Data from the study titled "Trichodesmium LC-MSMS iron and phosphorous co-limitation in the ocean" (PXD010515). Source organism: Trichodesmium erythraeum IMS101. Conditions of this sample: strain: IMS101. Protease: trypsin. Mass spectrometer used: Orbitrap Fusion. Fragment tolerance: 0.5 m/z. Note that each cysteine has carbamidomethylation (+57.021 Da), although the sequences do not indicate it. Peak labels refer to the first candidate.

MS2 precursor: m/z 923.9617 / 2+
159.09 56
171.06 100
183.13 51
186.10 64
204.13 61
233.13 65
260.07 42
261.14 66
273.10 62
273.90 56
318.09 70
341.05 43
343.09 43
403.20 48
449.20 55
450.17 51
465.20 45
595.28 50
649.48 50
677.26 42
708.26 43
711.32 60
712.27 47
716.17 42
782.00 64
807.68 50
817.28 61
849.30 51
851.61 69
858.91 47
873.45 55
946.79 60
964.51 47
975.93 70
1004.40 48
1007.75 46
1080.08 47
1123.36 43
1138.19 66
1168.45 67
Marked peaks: 204.13: y2 | 449.20: y4 | 711.32: y6 | 1168.45: y11 | 171.06: b2 | 318.09: b3 | 186.10: y2-H2O
Assignment: VAFLFTGQGSQYVNMGK
Assignment confidence: 90%
Modifications: none; Elemental formula: C84H127N21O24S; Theoretical neutral mass: 1845.9084 Da; Explained intensity: 22%; Bond coverage: 6 of 16; From protein: Beta-ketoacyl synthase (Tery_3821, Q10Y09); Position in protein: 544-560; Observed mass: 1845.909 Da; Residues the ladder does not order: V1-A2, L4-T6, G7-Q11, Y12-V13, N14-M15, G16-K17